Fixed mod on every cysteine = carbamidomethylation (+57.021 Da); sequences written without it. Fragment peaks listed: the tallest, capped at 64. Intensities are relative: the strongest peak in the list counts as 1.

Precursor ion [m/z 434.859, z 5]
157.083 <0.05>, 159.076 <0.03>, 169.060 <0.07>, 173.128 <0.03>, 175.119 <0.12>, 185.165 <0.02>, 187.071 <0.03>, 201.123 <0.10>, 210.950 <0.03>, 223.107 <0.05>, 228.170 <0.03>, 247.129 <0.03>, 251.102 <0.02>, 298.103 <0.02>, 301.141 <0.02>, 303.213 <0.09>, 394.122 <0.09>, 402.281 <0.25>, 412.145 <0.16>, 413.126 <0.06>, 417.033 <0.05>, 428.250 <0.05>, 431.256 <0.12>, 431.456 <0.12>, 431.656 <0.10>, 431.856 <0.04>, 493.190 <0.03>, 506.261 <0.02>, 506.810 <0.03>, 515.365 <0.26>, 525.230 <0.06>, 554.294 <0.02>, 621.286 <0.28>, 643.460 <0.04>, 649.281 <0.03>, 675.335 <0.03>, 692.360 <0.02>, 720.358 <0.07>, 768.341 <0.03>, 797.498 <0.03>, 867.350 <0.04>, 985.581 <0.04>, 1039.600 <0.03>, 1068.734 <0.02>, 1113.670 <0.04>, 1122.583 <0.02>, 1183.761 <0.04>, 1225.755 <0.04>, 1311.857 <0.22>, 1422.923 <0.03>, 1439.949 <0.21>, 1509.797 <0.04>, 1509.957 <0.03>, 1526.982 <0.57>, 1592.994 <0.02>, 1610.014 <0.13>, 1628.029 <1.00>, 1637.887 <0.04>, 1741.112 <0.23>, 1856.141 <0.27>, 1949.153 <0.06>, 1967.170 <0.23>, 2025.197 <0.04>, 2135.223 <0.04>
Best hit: QGEDITSKKDRGVLKIVKR
Confidence: very strong
Modified residues: none
Bond coverage: 13 of 18
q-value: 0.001
Source protein: Peptidyl-prolyl cis-trans isomerase FKBP5 (FKBP5, Q13451)
Position in protein: 21-39
Order not shown by the fragments: Q1-E3, R11-L14
Ion assignments: 1628.03 -> y14, 1526.98 -> y13, 1856.14 -> y16, 515.37 -> y4, 402.28 -> y3, 1967.17 -> y17-H2O, 1741.11 -> y15, 1311.86 -> y11, 1439.95 -> y12, 412.15 -> b4-H2O, 1610.01 -> y14-H2O, 431.46 -> precursor-NH3^5+, 431.26 -> precursor-H2O^5+, 175.12 -> y1, 431.66 -> precursor-NH3^5+ isotope, 303.21 -> y2, 169.06 -> b2-NH3, 525.23 -> b5-H2O, 413.13 -> b4-NH3, 431.86 -> precursor-NH3^5+ 2nd isotope, 1637.89 -> b15-H2O, 1183.76 -> y10, 1509.80 -> b14-H2O, 643.46 -> y5, 1509.96 -> y13-NH3, 1422.92 -> y12-NH3, 187.07 -> internal GE, 228.17 -> internal VK, 159.08 -> internal GE-CO, 298.10 -> b3-NH3, 1068.73 -> y9

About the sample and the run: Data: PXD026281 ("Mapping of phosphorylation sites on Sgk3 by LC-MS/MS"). The sample is from Homo sapiens. Sample conditions: strain: HEK 293T cells (expression host); material: purified recombinant Sgk3 protein; extract: GluC digest. Cleaved with Glu-C. Instrument used: Q Exactive. Fragments with a clear isotope pattern were recalculated as singly charged ions.